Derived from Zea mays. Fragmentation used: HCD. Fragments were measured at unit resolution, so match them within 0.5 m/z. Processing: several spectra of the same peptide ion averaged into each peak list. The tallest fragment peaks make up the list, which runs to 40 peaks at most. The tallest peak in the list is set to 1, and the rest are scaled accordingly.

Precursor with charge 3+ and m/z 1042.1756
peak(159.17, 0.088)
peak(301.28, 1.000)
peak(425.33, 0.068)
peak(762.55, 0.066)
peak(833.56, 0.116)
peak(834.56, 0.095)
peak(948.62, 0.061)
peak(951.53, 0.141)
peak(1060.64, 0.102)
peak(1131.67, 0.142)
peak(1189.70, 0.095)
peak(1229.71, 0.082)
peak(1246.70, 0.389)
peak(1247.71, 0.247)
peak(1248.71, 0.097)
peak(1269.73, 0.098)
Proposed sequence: GPLENLADHLADPVNNNAW[Oxidation]AYATNFVPGK
Confidence in the match: about even
Other possibilities: GPLENLADHIADPVNNNAW[Oxidation]AYATNFVPGK - about even
These differ only by I and L, which have the same mass.
Matched peaks for the first candidate:
- 301.28: y3
- 1246.70: b12
- 1247.71: b12 iso1
- 1131.67: b11
- 833.56: y8
- 1060.64: b10
- 1269.73: y11
- 1229.71: b12-NH3
- 762.55: y7